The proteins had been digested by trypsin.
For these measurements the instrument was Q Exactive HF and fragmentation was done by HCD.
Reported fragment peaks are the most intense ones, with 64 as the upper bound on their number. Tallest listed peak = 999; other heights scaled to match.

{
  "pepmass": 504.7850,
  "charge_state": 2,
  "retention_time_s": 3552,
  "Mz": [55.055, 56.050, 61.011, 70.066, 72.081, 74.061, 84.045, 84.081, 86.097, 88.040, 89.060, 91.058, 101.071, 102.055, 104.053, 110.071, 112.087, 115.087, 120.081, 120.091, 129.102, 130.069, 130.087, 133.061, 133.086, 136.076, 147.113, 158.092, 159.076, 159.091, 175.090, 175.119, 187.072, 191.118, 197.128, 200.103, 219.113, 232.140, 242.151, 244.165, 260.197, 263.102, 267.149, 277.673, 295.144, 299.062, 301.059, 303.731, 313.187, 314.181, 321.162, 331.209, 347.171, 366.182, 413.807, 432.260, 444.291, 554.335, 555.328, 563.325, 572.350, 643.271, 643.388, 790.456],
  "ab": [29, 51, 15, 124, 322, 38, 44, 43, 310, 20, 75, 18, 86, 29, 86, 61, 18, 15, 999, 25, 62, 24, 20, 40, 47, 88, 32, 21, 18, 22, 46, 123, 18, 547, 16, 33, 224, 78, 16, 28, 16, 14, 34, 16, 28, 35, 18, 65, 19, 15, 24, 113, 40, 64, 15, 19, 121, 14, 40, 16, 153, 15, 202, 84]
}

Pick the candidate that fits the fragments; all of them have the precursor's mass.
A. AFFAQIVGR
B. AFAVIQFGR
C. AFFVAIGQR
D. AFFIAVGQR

Answer A: AFFAQIVGR.

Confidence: very strong
Peak assignments: immonium F = 120.081 | a2 = 191.118 | immonium V = 72.081 | immonium L/I = 86.097 | b2 = 219.113 | y6 = 643.388 | y5 = 572.350 | y1 = 175.119 | y4 = 444.291 | y3 = 331.209 | immonium Q = 101.071 | y7 = 790.456 | y2 = 232.140 | b3 = 366.182 | immonium Q-NH3 = 84.045 | int FAQ = 347.171 | y5-NH3 = 555.328 | int FF-CO = 267.149 | int AQ = 200.103 | int FF = 295.144 | y1-NH3 = 158.092 | int AQI = 313.187 | immonium R-NH3 = 112.087 | int QI = 242.151 | y3-NH3 = 314.181